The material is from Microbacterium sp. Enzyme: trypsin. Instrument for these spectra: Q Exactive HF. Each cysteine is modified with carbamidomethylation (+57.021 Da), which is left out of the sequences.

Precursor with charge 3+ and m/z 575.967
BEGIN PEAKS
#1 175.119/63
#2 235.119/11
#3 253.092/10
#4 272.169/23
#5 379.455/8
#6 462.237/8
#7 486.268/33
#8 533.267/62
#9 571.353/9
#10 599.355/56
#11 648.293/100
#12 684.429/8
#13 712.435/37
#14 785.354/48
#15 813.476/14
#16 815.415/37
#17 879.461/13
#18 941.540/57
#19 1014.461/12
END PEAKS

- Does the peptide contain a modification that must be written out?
  No, none to report.

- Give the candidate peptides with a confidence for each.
  RLSELLTQHDAASER
Conf.: 99%

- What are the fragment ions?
  y6 (648.293) | y1 (175.119) | y5 (533.267) | b8 (941.540) | b5 (599.355) | y7 (785.354) | b6 (712.435) | b4 (486.268) | b7 (813.476) | y9 (1014.461) | HD internal (253.092) | a5 (571.353)

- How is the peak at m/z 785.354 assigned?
  The peak at m/z 785.354 is assigned to y7, which represents the last 7 residues (HDAASER), charge 1+.